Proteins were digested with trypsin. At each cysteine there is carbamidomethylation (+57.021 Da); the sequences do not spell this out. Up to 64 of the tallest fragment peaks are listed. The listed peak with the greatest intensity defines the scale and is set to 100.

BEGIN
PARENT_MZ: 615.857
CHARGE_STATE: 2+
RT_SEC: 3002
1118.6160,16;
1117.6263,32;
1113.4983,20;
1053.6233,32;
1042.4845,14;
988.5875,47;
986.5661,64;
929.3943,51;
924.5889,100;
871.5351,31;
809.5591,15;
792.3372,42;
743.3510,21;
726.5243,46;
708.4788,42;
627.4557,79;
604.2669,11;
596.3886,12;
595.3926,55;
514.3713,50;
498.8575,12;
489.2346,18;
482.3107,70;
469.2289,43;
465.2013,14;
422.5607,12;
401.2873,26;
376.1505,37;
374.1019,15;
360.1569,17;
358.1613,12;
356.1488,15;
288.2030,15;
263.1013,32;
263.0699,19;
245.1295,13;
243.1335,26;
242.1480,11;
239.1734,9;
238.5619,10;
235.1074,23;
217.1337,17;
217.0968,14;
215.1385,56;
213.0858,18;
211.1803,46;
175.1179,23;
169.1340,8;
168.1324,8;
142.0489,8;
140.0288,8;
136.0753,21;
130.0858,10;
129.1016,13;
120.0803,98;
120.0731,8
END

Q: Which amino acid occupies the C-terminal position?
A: Arginine, symbol R.

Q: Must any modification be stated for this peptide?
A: Yes. Modification(s): oxidation on M4.

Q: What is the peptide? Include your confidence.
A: IEDM[Oxidation]VLLLLR
Confidence in the match: 0.99

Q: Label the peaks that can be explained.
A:
924.59 y8-CH4SO
627.46 y5
215.14 a2
514.37 y4
988.59 y8
726.52 y6
1117.63 y9
401.29 y3
243.13 b2
175.12 y1
809.56 y7-CH4SO
288.20 y2
358.16 b3
604.27 b5

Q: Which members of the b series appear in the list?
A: b2, b3 and b5.

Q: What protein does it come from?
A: 3-hydroxy-3-methylglutaryl-coenzyme A reductase 1 (HMG1, P12683), residues 480 to 489.